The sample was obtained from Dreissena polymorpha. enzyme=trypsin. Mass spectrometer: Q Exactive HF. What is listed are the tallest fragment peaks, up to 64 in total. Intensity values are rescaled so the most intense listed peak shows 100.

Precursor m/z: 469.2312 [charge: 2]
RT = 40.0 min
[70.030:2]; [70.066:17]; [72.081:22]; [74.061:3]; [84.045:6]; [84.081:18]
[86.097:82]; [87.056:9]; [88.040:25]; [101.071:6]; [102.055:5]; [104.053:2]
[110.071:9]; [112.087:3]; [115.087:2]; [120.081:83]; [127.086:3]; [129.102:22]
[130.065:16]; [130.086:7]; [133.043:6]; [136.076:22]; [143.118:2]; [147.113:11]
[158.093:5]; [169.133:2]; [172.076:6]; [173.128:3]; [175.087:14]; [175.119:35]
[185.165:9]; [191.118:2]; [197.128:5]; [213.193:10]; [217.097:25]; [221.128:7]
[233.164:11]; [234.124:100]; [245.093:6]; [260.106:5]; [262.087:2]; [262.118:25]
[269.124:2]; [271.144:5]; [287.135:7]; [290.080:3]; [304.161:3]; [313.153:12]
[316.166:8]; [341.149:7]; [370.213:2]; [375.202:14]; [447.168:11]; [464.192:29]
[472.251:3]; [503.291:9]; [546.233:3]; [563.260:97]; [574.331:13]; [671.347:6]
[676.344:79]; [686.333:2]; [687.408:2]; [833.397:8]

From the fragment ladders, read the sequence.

The neutral mass calculated from the precursor m/z 469.2312 and charge 2+ is 936.448 Da.

y series, reading in from the C-terminus, initial value water plus a proton (19.018):
y1 175.119: +156.101 = R
y2 304.161: +129.042 = E
y3 464.192: +160.031 = C(+57.02)
y4 563.260: +99.068 = V
y5 676.344: +113.084 = L/I
Gap between the last y ion and the whole peptide (MH+): 261.11 = a gap that could be F + N

b series read N-terminus first; origin at a proton (1.007):
b2 262.118: +261.111 = a gap that could be F + N
b3 375.202: +113.084 = L/I

Partial sequence: [261.111]LVC(cam)ER. L is written for L/I.

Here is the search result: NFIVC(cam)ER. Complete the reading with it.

Gap 261.111 -> NF (261.111)
Total: 936.449 Da calculated, 936.448 Da from the precursor.

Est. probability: 0.99
Interpreted peaks: 175.119 (y(1)), 304.161 (y(2)), 464.192 (y(3)), 563.260 (y(4)), 676.344 (y(5)), 262.118 (b(2)), 375.202 (b(3)), 158.093 (y(1)-17), 287.135 (y(2)-17), 447.168 (y(3)-17), 546.233 (y(4)-17), 245.093 (b(2)-17), 87.056 (a(1)), 234.124 (a(2)), 260.106 (int(VC(cam))), 262.087 (int(C(cam)E-28)), 290.080 (int(C(cam)E)), 72.081 (imm(V)), 84.045 (imm(E-18)), 86.097 (imm(L/I)), 102.055 (imm(E)), 112.087 (imm(R-17)), 120.081 (imm(F)), 133.043 (imm(C(cam)))